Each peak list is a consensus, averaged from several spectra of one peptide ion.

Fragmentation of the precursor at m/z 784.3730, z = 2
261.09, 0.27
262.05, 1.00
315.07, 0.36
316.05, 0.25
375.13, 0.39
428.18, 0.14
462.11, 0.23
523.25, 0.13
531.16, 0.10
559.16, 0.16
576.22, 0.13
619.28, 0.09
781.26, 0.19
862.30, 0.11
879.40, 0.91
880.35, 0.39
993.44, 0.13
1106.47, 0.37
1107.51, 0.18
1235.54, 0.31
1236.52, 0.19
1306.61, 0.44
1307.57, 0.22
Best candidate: NFAENIVEEFNNK (confidence 99%)
Mods: none
Theoretical neutral mass: 1566.7314 Da
Share of listed intensity explained: 85%
Fragment assignments: 261.09 = y2, 262.05 = b2, 315.07 = b3-18, 375.13 = y3, 462.11 = b4, 559.16 = b5-17, 576.22 = b5, 862.30 = y7-17, 879.40 = y7, 880.35 = y7+i, 1106.47 = y9, 1107.51 = y9+i, 1235.54 = y10, 1236.52 = y10+i, 1306.61 = y11, 1307.57 = b11

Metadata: The material is from Zea mays. Fragmentation used: HCD. Fragment m/z values are accurate only to about 0.5.